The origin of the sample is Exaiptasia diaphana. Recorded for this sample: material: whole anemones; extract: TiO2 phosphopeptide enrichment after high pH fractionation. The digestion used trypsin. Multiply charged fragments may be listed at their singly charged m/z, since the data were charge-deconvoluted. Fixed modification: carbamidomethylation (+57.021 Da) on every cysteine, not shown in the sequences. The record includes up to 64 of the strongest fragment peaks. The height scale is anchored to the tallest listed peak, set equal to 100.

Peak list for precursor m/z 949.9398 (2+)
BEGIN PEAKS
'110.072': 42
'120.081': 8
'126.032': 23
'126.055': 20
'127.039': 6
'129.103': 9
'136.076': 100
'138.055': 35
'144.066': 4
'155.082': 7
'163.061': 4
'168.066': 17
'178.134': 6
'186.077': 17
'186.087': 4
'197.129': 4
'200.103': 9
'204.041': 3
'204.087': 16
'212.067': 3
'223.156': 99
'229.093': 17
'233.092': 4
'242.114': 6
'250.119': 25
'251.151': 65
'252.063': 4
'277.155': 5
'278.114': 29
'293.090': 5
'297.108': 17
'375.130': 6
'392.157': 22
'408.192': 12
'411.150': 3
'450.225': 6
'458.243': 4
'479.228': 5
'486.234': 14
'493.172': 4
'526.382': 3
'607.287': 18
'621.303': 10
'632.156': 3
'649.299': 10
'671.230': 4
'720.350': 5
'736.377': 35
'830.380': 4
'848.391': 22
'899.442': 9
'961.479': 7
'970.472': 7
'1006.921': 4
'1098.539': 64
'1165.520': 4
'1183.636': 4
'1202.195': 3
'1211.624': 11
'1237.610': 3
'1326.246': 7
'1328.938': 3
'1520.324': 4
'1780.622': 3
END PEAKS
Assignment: HIPGSPFYAQIYNNYD - 0.99
Modified residues: none
Cleavages seen: 8 of 15
Protein: Calponin-homology (CH) domain-containing protein (A0A913WYH0)
Residues: 2005-2020
Protein's organism: Exaiptasia diaphana
Residues the ladder does not order: H1-I2, P3-F7, Y12-N13, Y15-D16
Fragment annotation: imm Y at 136.076, a2 at 223.156, b2 at 251.151, b10 at 1098.539, imm H at 110.072, b7 at 736.377, YN internal at 278.114, YN-CO internal at 250.119, YNN internal at 392.157, PFYAQ internal at 607.287, NN internal at 229.093, y2 at 297.108, PGSPF internal at 486.234, PFY internal at 408.192, b11 at 1211.624, PGSPFY internal at 649.299, AQ internal at 200.103, b8 at 899.442, imm F at 120.081, b9 at 970.472, PG internal at 155.082, b8++ at 450.225, PGS internal at 242.114, PFYA internal at 479.228, IY internal at 277.155, a11 at 1183.636, y5-NH3 at 671.230, y3 at 411.150